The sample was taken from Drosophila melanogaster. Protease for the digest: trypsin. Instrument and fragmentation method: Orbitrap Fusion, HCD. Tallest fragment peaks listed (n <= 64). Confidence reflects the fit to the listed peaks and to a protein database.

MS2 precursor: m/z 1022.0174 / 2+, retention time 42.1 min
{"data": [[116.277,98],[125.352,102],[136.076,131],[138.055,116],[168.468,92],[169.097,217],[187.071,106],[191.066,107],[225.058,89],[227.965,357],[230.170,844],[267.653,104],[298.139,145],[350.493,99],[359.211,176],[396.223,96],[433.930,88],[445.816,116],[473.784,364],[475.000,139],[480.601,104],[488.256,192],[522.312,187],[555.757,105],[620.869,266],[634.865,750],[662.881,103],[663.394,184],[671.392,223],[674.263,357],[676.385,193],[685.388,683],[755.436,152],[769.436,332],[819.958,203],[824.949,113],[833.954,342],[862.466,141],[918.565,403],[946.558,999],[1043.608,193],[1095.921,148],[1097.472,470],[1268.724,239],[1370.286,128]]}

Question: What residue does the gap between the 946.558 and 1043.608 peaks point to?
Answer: gap=97.050; residue=proline (P); residue mass=97.053

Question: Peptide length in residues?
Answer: 15 residues in total.

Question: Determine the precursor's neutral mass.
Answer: The m/z less the proton mass (1.00728), all multiplied by 2, is 2042.020 Da.

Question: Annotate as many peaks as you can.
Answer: 191.066 y2 +GD, 674.263 y7, 1097.472 y11, 359.211 b1 +[+229.1629]-E, 488.256 b2 +E, 946.558 b4 +TK[+229.1629], 1043.608 b5 +P, 1268.724 b7 +PQ, 634.865 b7(2+), 685.388 b8(2+) +T, 769.436 b10(2+) +PA, 833.954 b11(2+) +E, 862.466 b12(2+) +G, 676.385 b8-H2O(2+), 824.949 b11-H2O(2+), 918.565 a4, 169.097 internal PA, 187.071 internal EG, 298.139 internal PAE, 230.170 intact tag

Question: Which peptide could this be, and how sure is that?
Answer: [+229.1629]-EETK[+229.1629]PPQTPAEGEGD, 99%

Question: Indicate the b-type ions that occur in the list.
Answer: b1, b2, b4, b5, b7, b8, b10, b11 and b12.

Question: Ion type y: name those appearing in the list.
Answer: y2, y7 and y11.